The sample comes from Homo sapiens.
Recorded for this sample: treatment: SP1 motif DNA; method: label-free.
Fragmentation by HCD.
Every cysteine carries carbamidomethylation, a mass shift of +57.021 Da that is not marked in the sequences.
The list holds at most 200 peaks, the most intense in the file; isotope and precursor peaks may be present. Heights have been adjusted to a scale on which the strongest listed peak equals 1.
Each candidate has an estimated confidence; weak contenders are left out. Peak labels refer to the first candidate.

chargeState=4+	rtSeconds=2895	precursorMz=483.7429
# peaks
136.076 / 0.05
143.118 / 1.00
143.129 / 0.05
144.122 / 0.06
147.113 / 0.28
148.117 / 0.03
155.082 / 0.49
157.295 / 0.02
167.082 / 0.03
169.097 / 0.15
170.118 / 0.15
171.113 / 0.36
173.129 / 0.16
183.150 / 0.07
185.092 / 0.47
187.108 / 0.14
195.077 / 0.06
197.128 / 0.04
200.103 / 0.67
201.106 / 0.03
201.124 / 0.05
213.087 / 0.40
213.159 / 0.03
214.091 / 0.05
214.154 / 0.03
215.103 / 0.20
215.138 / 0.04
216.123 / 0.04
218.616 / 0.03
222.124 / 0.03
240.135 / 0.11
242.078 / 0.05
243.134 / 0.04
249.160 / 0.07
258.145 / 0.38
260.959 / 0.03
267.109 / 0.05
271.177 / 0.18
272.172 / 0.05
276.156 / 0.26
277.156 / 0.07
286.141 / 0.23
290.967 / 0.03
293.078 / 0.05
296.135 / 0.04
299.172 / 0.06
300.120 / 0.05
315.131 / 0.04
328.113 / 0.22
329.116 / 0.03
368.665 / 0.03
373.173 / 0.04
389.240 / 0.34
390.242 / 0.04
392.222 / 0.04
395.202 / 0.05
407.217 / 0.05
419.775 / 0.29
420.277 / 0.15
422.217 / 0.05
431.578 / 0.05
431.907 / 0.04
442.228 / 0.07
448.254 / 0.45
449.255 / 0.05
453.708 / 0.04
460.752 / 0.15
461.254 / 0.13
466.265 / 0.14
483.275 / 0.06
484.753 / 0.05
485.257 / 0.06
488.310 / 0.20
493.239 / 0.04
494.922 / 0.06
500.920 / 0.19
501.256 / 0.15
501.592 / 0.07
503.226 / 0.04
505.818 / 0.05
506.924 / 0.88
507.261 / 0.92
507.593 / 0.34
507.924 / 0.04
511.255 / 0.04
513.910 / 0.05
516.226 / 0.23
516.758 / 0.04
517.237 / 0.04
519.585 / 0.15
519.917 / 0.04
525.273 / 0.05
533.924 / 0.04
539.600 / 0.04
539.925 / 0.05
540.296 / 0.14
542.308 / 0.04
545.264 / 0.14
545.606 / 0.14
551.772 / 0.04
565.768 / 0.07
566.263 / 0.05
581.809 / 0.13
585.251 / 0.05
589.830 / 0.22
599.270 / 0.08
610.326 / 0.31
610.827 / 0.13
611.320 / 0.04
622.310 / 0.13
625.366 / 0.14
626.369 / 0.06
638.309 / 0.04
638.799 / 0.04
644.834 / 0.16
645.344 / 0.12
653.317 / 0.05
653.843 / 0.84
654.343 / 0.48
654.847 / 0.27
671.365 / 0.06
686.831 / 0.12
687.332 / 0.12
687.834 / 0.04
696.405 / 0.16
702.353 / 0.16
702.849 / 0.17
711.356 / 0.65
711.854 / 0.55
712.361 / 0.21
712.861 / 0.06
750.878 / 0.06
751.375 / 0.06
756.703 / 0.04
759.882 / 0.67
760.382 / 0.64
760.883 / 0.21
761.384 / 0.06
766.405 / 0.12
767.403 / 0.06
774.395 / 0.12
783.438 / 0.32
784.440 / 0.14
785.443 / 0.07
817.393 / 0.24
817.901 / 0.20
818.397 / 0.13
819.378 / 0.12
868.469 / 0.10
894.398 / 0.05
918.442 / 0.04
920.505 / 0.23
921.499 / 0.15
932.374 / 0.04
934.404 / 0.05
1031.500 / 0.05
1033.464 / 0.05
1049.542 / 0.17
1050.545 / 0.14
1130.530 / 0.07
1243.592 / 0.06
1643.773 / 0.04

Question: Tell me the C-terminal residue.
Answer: Lysine (K)

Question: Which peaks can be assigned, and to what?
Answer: y(1) +K = 147.113 | y(2) +E = 276.156 | y(3) +L = 389.240 | y(4) +V = 488.310 | y(5) +H = 625.366 | y(6) +A = 696.405 | y(7) +S = 783.438 | y(7)²⁺ = 392.222 | y(8)²⁺ +H = 460.752 | y(9) +E = 1049.542 | y(9)²⁺ = 525.273 | y(11)²⁺ +GL = 610.326 | y(11)³⁺ = 407.217 | y(12)²⁺ +S = 653.843 | y(13)²⁺ +D = 711.356 | y(14)²⁺ +P = 759.882 | y(14)³⁺ = 506.924 | y(15)²⁺ +D = 817.393 | y(15)³⁺ = 545.264 | b(3) +GAA = 200.103 | b(4) +V = 299.172 | b(6) +DP = 511.255 | y(2)-H2O = 258.145 | y(7)-NH3 = 766.405 | y(9)-NH3²⁺ = 516.758 | y(12)-H2O²⁺ = 644.834 | y(13)-H2O²⁺ = 702.353 | y(13)-NH3²⁺ = 702.849 | y(14)-H2O²⁺ = 750.878 | y(14)-NH3²⁺ = 751.375 | b(6)-H2O = 493.239 | a(4) = 271.177 | internal AV-CO = 143.118 | internal AV = 171.113 | internal DP-CO = 185.092 | internal VD-CO = 187.108 | internal DP = 213.087 | internal VL = 213.159 | internal VD = 215.103 | internal LE-CO = 215.138 | internal LE = 243.134 | internal EH = 267.109 | internal AVD = 286.141 | internal HSA = 296.135 | internal PDS = 300.120 | internal DPD = 328.113 | internal DSGL = 373.173 | internal SAHV = 395.202 | internal PDSGLE = 599.270 | internal AV-CO 13C = 144.122 | y(1) 13C = 148.117 | b(3) 13C = 201.106 | internal DP 13C = 214.091 | internal DPD 13C = 329.116 | y(3) 13C = 390.242 | y(8)²⁺ 13C = 461.254 | y(14)³⁺ 13C = 507.261 | y(14)³⁺ 13C2 = 507.593 | y(14)³⁺ 13C3 = 507.924 | y(11)²⁺ 13C = 610.827 | y(5) 13C = 626.369 | y(12)²⁺ 13C = 654.343 | y(12)²⁺ 13C2 = 654.847 | y(13)²⁺ 13C = 711.854 | y(13)²⁺ 13C2 = 712.361 | y(13)²⁺ 13C3 = 712.861 | y(14)²⁺ 13C = 760.382 | y(14)²⁺ 13C2 = 760.883 | y(14)²⁺ 13C3 = 761.384 | y(7)-NH3 13C = 767.403 | y(7) 13C = 784.440 | y(7) 13C2 = 785.443 | y(15)²⁺ 13C = 817.901 | y(15)²⁺ 13C2 = 818.397 | y(9) 13C = 1050.545

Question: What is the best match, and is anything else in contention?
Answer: GAAVDPDSGLEHSAHVLEK 0.99

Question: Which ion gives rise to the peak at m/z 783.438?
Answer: Peak m/z 783.438 -> y(7): the last 7 residues (SAHVLEK), charge 1+.